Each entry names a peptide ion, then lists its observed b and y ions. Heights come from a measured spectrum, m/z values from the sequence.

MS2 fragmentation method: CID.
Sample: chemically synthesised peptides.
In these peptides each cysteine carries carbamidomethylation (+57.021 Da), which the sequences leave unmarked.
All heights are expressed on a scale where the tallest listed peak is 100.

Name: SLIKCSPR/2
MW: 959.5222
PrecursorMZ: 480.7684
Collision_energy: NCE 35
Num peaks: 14
175.119 2 y1+
201.123 23 b2+
272.172 5 y2+
314.207 6 b3+
324.168 19 y5++
359.204 15 y3+
380.710 85 y6++
437.252 9 y7++
442.302 2 b4+
519.234 100 y4+
602.333 6 b5+
647.329 81 y5+
689.365 3 b6+
760.413 36 y6+

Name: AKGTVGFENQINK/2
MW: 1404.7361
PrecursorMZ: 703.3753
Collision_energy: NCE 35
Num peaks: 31
200.139 1 b2+
257.161 1 b3+
257.653 1 b6++
261.156 12 y2+
358.208 3 b4+
374.240 6 y3+
395.708 8 b8++
452.730 2 b9++
457.277 16 b5+
502.298 5 y4+
514.298 4 b6+
516.759 1 b10++
524.775 2 y9++
573.301 3 b11++
575.299 2 y10++
603.809 2 y11++
616.341 21 y5+
630.323 4 b12++
661.367 12 b7+
667.857 19 y12++
745.384 19 y6+
790.409 9 b8+
892.452 19 y7+
904.452 5 b9+
949.474 100 y8+
1032.511 11 b10+
1048.542 29 y9+
1145.595 29 b11+
1149.590 9 y10+
1206.611 65 y11+
1259.638 14 b12+

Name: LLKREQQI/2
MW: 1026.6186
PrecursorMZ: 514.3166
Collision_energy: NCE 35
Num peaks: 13
227.175 9 b2+
260.160 4 y2+
384.740 5 b6++
388.219 2 y3+
401.233 43 y6++
448.769 33 b7++
457.775 100 y7++
640.414 13 b5+
673.363 15 y5+
768.473 20 b6+
801.458 32 y6+
896.531 1 b7+
914.542 3 y7+